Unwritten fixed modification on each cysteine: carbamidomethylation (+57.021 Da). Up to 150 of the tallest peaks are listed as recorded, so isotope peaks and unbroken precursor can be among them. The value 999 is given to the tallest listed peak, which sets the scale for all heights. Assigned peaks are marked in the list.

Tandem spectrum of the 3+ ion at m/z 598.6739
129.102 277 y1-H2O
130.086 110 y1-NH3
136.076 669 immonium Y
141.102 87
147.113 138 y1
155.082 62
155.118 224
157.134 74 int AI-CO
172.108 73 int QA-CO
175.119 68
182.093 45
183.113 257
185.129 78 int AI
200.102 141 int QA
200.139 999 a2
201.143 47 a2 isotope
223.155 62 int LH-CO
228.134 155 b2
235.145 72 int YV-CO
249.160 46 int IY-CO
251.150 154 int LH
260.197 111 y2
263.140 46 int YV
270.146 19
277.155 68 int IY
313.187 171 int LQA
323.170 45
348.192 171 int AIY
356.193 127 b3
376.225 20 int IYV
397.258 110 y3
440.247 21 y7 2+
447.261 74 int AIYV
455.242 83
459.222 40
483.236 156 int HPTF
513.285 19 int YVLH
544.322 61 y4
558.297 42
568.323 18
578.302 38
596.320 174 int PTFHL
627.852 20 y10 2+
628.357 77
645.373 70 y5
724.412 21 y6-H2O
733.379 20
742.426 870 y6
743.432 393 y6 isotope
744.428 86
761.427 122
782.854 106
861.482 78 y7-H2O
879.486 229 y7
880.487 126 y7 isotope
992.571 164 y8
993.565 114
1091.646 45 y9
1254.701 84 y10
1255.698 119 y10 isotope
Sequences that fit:
1) NLQAIYVLHPTFHLK (high)
Modified residues: none | Molecular formula: C86H132N22O20 | Error: +0.6 ppm | Stretches of unproven order: N1-L2, A4-I5

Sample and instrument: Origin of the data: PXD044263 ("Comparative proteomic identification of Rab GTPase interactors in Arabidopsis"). The biological material was derived from Arabidopsis thaliana. The digesting enzyme was trypsin. What were the spectra measured on? Q Exactive.